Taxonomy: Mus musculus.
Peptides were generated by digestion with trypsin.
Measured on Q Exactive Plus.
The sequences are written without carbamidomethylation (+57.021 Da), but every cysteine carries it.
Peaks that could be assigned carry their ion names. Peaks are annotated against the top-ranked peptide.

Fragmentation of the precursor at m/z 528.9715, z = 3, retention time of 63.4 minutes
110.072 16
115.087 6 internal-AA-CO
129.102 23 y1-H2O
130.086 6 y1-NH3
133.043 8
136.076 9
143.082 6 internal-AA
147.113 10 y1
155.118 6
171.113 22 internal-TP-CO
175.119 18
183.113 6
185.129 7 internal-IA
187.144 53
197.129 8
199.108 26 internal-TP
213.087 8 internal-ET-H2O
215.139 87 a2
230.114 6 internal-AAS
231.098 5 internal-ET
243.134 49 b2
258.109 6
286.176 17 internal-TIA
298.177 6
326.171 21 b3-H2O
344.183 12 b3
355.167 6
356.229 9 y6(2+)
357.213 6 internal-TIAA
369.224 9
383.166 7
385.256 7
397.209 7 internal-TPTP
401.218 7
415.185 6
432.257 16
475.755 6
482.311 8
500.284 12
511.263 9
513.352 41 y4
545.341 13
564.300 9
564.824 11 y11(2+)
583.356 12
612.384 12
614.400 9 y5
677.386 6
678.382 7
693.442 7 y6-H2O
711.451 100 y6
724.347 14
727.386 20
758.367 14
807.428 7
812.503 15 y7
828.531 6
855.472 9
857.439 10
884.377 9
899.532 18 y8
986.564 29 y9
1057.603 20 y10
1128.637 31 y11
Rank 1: IETIAASSTPTPIRK
Match probability: 99%
Mods: none | Molecular formula: C69H121N19O23 | Calculated monoisotopic mass: 1583.8883 Da | Precursor mass error: +2.8 ppm | Explained intensity: 62% | Bonds covered: 11 of 14 | Protein match: Arf-GAP with GTPase, ANK repeat and PH domain-containing protein 3 (Agap3, Q8VHH5) | Residues whose order the peaks leave open: I1-E2, P12-R14